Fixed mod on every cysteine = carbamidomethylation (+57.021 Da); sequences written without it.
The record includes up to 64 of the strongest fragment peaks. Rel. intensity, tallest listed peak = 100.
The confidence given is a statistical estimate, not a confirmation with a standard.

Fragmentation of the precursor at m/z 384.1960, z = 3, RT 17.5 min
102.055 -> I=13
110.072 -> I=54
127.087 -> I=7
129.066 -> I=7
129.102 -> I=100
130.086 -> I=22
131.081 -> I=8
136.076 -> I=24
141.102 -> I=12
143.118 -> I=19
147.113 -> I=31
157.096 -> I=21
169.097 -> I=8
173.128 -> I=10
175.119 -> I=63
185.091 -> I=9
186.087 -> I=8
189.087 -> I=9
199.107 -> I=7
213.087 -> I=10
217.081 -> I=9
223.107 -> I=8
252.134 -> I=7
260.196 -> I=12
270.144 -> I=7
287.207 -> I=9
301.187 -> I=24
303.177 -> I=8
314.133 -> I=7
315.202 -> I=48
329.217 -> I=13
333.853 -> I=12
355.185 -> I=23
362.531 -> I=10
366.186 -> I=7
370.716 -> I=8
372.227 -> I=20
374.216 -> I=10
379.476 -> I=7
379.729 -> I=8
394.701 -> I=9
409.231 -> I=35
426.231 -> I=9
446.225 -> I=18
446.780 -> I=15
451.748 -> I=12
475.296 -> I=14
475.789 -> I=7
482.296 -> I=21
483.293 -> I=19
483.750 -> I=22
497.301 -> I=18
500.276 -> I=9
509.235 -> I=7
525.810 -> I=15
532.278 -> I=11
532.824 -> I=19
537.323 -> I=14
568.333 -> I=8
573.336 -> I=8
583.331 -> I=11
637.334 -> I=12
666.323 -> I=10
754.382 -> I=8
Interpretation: SPDTIKQM[+15.9949]SK
Estimated confidence: 90%
Also possible: none close
Monoisotopic mass: 1149.5700 Da
Precursor error: -3.3 ppm
Share of listed intensity explained: 29%
Bonds covered: 6 of 9
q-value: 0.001
Measured neutral mass: 1149.566 Da
Assignments: 147.113: y1, 509.235: y4, 637.334: y5, 426.231: y7^2, 483.750: y8^2, 532.278: y9^2, 355.185: y9^3, 185.091: b2, 129.102: y1-H2O, 130.086: y1-NH3, 573.336: y5-CH4SO, 451.748: y8-CH4SO^2, 500.276: y9-CH4SO^2, 157.096: a2

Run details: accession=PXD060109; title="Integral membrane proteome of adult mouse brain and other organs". The biological material was derived from Mus musculus. Sample conditions: genotype: wild type; material: spleen; extract: integral membrane fraction (carbonate-extracted); time: adult. The peptides result from digestion with trypsin.